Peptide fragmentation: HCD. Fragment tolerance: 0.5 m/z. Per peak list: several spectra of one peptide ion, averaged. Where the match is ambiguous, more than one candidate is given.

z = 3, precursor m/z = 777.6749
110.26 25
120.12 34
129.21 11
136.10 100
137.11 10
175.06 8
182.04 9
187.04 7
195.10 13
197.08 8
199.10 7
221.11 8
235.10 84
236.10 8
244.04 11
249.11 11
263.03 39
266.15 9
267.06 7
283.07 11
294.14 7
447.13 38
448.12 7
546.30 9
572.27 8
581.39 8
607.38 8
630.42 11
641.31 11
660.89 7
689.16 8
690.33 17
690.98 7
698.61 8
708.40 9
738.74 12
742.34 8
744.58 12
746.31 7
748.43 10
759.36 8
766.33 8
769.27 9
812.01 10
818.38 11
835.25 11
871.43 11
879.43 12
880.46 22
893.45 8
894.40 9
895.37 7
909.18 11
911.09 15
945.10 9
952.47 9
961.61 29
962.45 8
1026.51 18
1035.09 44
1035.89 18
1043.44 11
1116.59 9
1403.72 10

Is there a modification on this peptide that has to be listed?
None.

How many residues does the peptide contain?
Its length is 20 residues.

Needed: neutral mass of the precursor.
2330.003 Da, which is the difference m/z − 1.00728 multiplied by 3.

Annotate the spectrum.
Imm-H = 110.26; Imm-F = 120.12; Imm-Y = 136.10; y1 = 182.04; a2 or y2-H2O = 235.10; b2 = 263.03; y4 = 447.13; y4 13C = 448.12; y5 = 546.30; y17+++ = 641.31; y12++ = 698.61; y7-H2O = 748.43; y7 = 766.33; b14++ = 812.01; y8 = 880.46; b15++ = 893.45; y16++ = 911.09; y17-H2O++ = 952.47; y17++ = 961.61; y18++ = 1035.09; y9 = 1043.44; y19++ = 1116.59

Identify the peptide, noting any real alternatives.
VYFTGEHTSEHYNGYVHGAY (0.99)

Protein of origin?
Polyamine oxidase 1 (MPAO1, O64411), residues 453 to 472.